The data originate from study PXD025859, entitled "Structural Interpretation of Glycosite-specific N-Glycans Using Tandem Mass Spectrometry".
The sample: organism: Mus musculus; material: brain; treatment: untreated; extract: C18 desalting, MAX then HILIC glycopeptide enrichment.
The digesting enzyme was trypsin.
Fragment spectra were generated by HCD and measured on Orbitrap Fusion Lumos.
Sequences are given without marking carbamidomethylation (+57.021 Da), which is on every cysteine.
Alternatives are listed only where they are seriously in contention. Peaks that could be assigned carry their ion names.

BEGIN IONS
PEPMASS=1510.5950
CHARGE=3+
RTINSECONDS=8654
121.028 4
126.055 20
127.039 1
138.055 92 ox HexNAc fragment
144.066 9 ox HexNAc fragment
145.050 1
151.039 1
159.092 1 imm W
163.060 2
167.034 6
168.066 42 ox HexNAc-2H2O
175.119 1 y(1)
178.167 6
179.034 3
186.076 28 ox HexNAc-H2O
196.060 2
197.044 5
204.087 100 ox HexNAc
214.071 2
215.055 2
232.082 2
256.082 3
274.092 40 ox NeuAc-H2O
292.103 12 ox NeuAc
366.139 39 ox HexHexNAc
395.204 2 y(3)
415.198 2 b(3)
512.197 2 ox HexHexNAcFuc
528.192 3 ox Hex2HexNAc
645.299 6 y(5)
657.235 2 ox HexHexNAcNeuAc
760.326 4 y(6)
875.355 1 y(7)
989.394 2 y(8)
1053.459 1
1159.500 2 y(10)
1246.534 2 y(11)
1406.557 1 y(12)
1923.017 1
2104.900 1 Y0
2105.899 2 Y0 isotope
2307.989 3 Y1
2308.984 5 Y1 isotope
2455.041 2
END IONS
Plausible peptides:
* LDWLGN(+2424.87)CSGLNDDSYGYR (confidence 0.90)
Mods: an N-glycan of composition HexNAc5Hex6Fuc1NeuAc1 on N6 | Calculated mass: 4528.7628 Da | Bond coverage: 10 of 17 | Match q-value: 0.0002 | Protein match: Sodium/potassium-transporting ATPase subunit beta-1 (Atp1b1, P14094) | Residues: 153-170 | Precursor neutral mass: 4528.763 Da | Residues whose order the peaks leave open: L1-W3, L4-N6, G9-L10, S14-Y15, G16-Y17